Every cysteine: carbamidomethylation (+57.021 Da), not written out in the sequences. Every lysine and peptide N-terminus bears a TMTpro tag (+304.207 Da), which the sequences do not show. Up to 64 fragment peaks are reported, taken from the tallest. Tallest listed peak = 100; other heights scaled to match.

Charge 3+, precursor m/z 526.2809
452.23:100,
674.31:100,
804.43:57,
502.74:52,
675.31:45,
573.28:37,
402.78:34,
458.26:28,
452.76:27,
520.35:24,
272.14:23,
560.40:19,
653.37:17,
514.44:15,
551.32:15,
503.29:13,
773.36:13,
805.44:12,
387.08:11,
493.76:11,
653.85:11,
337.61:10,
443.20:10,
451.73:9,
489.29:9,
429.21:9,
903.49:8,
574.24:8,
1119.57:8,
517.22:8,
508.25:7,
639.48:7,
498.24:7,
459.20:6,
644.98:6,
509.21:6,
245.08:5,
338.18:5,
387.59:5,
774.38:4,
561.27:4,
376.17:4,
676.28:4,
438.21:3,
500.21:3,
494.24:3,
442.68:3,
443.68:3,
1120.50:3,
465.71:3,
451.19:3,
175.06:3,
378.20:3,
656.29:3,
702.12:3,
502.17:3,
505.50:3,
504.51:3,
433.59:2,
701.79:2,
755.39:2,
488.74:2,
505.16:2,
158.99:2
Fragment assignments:
158.99 immonium W
175.06 y1
272.14 y2
337.61 y5²⁺
376.17 b1
378.20 y6-H2O²⁺
387.08 y6²⁺
402.78 b5²⁺
451.73 y7²⁺
452.76 b6²⁺
458.26 y3
459.20 y3 isotope
489.29 b2
493.76 b7-H2O²⁺
502.74 b7²⁺
520.35 parent-H2O³⁺
551.32 b8-H2O²⁺
560.40 b3
561.27 b3 isotope
573.28 y4
574.24 y4 isotope
653.37 b9²⁺
656.29 y5-H2O
674.31 y5
755.39 y6-H2O
773.36 y6
774.38 y6 isotope
804.43 b5
805.44 b5 isotope
903.49 b6
1119.57 b8
1120.50 b8 isotope
Proposed peptides:
1) ALADEVTDWPR (confidence 99%)
PTMs: only the fixed ones
Elemental formula: C64[13C]7H110N16[15N]2O22
Error: -0.6 ppm
Matched intensity: 65%
Bond coverage: 10 of 10
Protein match: Polyketide cyclase/dehydrase (KY5_0844, A0A291Q2N0)
Protein positions: 36-46
Species: Streptomyces formicae
Measured neutral mass: 1575.821 Da
Residues whose order the peaks leave open: none

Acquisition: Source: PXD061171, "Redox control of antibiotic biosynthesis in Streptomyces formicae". Sample organism: Streptomyces formicae. Sample details: material: whole-cell biomass; medium: SFM agar; time: 5 days growth. Digested with trypsin. Which instrument and fragmentation? Orbitrap Eclipse and CID. The fragment scans are low resolution (about ±0.5 m/z).